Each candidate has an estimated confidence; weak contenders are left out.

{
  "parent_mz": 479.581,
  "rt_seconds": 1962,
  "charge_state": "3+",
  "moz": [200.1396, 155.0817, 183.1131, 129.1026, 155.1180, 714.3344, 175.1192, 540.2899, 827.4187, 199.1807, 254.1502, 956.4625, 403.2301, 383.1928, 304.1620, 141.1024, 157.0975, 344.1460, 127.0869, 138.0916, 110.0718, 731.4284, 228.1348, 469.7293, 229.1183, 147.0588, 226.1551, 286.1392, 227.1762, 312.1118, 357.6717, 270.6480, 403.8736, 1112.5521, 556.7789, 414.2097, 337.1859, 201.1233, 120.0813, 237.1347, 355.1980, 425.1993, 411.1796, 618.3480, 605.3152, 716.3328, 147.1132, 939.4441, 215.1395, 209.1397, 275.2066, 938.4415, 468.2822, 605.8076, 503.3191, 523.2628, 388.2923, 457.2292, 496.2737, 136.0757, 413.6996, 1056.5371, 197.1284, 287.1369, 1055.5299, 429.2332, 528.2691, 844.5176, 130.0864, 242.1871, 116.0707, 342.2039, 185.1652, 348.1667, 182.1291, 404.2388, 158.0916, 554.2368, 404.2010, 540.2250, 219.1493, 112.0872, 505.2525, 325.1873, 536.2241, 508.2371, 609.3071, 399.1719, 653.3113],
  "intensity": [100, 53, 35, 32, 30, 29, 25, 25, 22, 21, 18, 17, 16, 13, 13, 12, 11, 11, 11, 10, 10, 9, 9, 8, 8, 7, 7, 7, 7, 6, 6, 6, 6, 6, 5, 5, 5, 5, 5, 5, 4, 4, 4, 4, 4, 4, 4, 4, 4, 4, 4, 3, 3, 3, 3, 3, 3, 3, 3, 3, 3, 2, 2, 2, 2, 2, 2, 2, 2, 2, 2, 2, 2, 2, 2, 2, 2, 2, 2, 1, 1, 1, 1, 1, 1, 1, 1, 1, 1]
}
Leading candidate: NLPGVELC[Propionamide]HVER - fairly confident, 90%
Mods: propionamide on C8
Calculated monoisotopic mass: 1435.7242 Da
Intensity explained: 69%
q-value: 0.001
Precursor neutral mass: 1435.721 Da
Residues the ladder does not order: N1-L2
Identified fragments:
| m/z | ion |
|---|---|
| 110.0718 | immonium H |
| 112.0872 | immonium R-NH3 |
| 127.0869 | internal PG-CO |
| 129.1026 | internal GV-CO |
| 155.0817 | internal PG |
| 157.0975 | internal GV |
| 158.0916 | y(1)-NH3 |
| 175.1192 | y(1) |
| 200.1396 | a(2) |
| 201.1233 | internal VE-CO |
| 209.1397 | internal HV-CO |
| 228.1348 | b(2) |
| 229.1183 | internal VE |
| 237.1347 | internal HV |
| 254.1502 | internal PGV |
| 270.6480 | y(4)²⁺ |
| 286.1392 | internal GVE |
| 287.1369 | y(2)-NH3 |
| 304.1620 | y(2) |
| 312.1118 | internal C[Propionamide]H |
| 325.1873 | b(3) |
| 342.2039 | internal VEL |
| 357.6717 | y(5)²⁺ |
| 383.1928 | internal PGVE |
| 403.2301 | y(3) |
| 403.8736 | y(10)³⁺ |
| 411.1796 | internal C[Propionamide]HV |
| 414.2097 | y(6)²⁺ |
| 425.1993 | internal LC[Propionamide]H |
| 469.7293 | y(7)-H2O²⁺ |
| 496.2737 | internal PGVEL |
| 523.2628 | y(4)-NH3 |
| 528.2691 | y(8)²⁺ |
| 540.2250 | internal C[Propionamide]HVE |
| 540.2899 | y(4) |
| 554.2368 | internal ELC[Propionamide]H |
| 556.7789 | y(9)²⁺ |
| 714.3344 | y(5) |
| 827.4187 | y(6) |
| 939.4441 | y(7)-NH3 |
| 956.4625 | y(7) |
| 1055.5299 | y(8) |
| 1056.5371 | y(8) isotope |
| 1112.5521 | y(9) |

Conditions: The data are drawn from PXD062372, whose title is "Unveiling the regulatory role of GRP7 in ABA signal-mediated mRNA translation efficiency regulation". The sample comes from Arabidopsis thaliana. Proteolytic enzyme: trypsin. Dissociation method: HCD.